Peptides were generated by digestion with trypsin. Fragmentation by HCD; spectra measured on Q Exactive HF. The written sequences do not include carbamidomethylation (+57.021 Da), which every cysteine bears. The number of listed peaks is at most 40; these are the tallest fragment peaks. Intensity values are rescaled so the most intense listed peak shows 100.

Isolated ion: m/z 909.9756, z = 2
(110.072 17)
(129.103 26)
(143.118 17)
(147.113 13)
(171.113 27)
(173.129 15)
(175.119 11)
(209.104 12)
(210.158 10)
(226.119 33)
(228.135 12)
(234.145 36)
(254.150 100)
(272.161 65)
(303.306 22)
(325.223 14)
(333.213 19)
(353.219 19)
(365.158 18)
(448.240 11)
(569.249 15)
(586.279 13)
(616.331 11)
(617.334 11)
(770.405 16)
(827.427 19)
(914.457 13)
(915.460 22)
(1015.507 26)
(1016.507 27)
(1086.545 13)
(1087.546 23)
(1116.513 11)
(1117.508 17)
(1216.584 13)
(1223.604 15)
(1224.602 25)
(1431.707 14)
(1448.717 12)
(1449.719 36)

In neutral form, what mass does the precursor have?
(m/z − 1.00728) × 2 = 1817.937 Da.

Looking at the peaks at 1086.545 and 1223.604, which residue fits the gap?
Gap: 137.059 | Match: histidine (H) | Residue mass: 137.059

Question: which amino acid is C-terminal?
It is lysine (K).

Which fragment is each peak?
147.113: y1+ | 234.145: y2+ | 333.213: y3+ | 448.240: y4+ | 616.331: y6+ | 770.405: y8+ | 827.427: y9+ | 914.457: y10+ | 1015.507: y11+ | 1086.545: y12+ | 1223.604: y13+ | 1448.717: y15+ | 171.113: b2+ | 272.161: b3+ | 129.103: y1-H2O+ | 254.150: b3-H2O+ | 353.219: b4-H2O+ | 143.118: a2+ | 209.104: int HA | 226.119: int PQ | 110.072: Imm-H | 1016.507: y11+ iso1

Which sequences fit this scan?
#1 VATVPQHATSGPGPADVSK 99%

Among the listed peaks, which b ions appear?
b2 and b3.

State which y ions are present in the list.
y1, y2, y3, y4, y6, y8, y9, y10, y11, y12, y13 and y15.